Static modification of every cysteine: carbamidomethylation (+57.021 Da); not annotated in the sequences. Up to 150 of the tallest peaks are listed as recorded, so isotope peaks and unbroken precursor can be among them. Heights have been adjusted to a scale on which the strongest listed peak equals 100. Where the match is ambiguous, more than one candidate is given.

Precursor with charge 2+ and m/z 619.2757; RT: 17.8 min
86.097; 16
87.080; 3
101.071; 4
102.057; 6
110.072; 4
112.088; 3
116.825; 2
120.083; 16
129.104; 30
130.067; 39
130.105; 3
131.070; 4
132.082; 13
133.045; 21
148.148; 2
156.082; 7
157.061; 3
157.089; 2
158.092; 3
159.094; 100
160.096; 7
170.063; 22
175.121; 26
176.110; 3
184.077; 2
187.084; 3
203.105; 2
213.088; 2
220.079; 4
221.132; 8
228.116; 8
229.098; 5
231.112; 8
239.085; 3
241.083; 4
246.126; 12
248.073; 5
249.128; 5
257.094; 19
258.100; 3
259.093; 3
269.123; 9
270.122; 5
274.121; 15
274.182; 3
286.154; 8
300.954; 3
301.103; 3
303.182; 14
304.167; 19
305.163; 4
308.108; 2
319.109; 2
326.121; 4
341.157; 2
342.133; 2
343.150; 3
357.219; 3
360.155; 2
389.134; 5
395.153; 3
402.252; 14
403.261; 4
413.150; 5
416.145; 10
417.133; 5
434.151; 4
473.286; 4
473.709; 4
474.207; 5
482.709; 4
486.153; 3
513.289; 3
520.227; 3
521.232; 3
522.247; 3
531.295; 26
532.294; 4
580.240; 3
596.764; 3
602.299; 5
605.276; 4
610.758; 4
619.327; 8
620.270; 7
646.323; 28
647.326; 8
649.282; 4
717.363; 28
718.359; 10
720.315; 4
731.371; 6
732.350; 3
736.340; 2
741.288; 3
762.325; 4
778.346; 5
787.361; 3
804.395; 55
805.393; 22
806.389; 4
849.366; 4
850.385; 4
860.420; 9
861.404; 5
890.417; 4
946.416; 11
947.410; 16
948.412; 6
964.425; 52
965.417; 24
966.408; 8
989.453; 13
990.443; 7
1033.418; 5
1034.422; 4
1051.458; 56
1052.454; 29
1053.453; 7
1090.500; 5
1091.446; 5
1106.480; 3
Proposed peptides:
  WSCSADEVQR, 0.99
Molecular formula: C50H76N16O19S; Error: +14.1 ppm; Backbone bonds with an ion: 9 of 9; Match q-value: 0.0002; Source protein: Heterogeneous nuclear ribonucleoprotein H (HNRNPH1, P31943); Species: Homo sapiens; Peptide ends: one end was not made by the enzyme; Order not fixed by the main ion series: none
Assignments: Imm-Q = 101.071, Imm-E = 102.057, Imm-R-NH3 = 112.088, Imm-C(cam) = 133.045, y1-NH3 = 158.092, Imm-W = 159.094, Imm-W isotope = 160.096, y1 = 175.121, int. SC-CO = 220.079, a2 = 246.126, int. SC = 248.073, b2 = 274.121, y2-NH3 = 286.154, y2 = 303.182, int. CSA = 319.109, y3 = 402.252, b3-H2O = 416.145, b3 = 434.151, y8-H2O²⁺ = 473.709, y8-NH3²⁺ = 474.207, y8²⁺ = 482.709, y4-H2O = 513.289, y4 = 531.295, y4 isotope = 532.294, prec-NH3²⁺ = 610.758, y5 = 646.323, y5 isotope = 647.326, y6 = 717.363, y7-NH3 = 787.361, y7 = 804.395, y7 isotope = 805.393, y7 2nd isotope = 806.389, y8-H2O = 946.416, y8-NH3 = 947.410, y8-NH3 isotope = 948.412, y8 = 964.425, y9 = 1051.458, y9 isotope = 1052.454, y9 2nd isotope = 1053.453

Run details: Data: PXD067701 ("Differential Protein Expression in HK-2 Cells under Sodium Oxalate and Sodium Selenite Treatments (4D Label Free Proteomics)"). Sample: Homo sapiens. Conditions of this sample: strain: HK-2; material: cells. Digested with trypsin. How were the spectra acquired? On Q Exactive, using HCD.